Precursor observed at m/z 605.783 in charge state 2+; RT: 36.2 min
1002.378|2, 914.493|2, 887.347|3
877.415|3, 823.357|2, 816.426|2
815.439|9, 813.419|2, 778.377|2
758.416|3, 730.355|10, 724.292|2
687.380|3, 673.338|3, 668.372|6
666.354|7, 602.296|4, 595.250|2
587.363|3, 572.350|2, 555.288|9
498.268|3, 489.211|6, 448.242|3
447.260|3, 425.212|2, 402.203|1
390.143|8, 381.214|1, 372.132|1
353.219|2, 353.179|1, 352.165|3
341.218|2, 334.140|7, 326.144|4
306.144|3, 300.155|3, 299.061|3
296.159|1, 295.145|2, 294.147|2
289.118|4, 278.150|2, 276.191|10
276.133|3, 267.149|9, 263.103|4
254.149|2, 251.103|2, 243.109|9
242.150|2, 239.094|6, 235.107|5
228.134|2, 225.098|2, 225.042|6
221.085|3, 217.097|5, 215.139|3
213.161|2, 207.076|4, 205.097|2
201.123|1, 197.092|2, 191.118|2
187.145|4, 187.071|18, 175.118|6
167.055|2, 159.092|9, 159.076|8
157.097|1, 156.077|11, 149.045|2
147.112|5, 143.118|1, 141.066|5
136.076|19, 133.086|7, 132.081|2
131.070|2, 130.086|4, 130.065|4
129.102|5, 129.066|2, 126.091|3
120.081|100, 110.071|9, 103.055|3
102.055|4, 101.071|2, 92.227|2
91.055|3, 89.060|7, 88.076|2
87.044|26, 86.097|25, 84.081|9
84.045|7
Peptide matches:
- GEFFGALVM(ox)SH: firm, 99%
PTMs: oxidation on M9; Molecular formula: C55H79N13O16S; Calculated mass: 1209.5488 Da; Matched intensity: 50%; Bonds covered: 9 of 10; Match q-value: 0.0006; Protein: Larval serum protein 1 beta chain (Lsp1beta, P11996); Residues: 92-102; Protein's organism: Drosophila melanogaster; Measured neutral mass: 1209.551 Da; Specificity: one end was not made by the enzyme; Residues the ladder does not order: G1-E2
Peaks accounted for: [(156.08, "y1 +H"), (243.11, "y2 +S"), (390.14, "y3 +M(ox)"), (489.21, "y4 +V"), (602.30, "y5 +L"), (673.34, "y6 +A"), (730.36, "y7 +G"), (187.07, "b2 +GE"), (334.14, "b3 +F"), (225.10, "y2-H2O"), (326.14, "y3-CH4SO"), (372.13, "y3-H2O"), (425.21, "y4-CH4SO"), (666.35, "y7-CH4SO"), (159.08, "a2"), (306.14, "a3"), (101.07, "internal-GA-CO"), (129.07, "internal-GA"), (205.10, "internal-FG"), (213.16, "internal-LV"), (242.15, "internal-GAL"), (267.15, "internal-FF-CO"), (276.13, "internal-FGA"), (295.15, "internal-FF"), (341.22, "internal-GALV"), (352.17, "internal-FFG"), (84.05, "imm E-H2O"), (86.10, "imm L/I"), (102.06, "imm E"), (110.07, "imm H"), (120.08, "imm F")]

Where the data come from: Species: Drosophila melanogaster. Sample details: material: larval hemolymph; genotype: fat body Mgat2-V5-TurboID (Golgi-targeted); treatment: wing disc ablation. Protease for the digest: trypsin. Fragmentation: HCD; instrument: Q Exactive.